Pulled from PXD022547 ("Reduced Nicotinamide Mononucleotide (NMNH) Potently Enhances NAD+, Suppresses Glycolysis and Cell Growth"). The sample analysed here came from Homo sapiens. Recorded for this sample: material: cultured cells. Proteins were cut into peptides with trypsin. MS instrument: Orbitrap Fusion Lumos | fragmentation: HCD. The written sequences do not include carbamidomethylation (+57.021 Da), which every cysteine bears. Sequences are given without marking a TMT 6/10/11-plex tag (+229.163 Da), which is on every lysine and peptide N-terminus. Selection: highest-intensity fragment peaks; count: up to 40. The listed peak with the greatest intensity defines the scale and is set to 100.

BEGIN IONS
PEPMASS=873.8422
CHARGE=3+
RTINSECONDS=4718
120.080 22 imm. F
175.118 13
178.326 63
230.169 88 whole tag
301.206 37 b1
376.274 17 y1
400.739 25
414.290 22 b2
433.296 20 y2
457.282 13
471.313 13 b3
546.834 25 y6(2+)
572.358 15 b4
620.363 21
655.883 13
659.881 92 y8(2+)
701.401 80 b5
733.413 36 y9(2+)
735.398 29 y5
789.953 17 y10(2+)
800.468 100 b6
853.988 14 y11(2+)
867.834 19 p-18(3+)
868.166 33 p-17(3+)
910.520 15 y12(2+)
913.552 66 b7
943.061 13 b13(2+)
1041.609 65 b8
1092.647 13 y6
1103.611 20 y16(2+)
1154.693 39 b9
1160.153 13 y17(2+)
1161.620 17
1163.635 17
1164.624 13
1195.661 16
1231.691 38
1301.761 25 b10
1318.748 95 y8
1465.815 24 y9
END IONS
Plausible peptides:
#1 ALGTEVIQLFPEKGNMGK [0.99]
Precursor mass error: -1.0 ppm
From protein: Apoptosis-inducing factor 1, mitochondrial (AIFM1, O95831)
Position in protein: 325-342
Protein's organism: Homo sapiens
Measured neutral mass: 2618.505 Da
Order taken from the database: P11-E12, G14-M16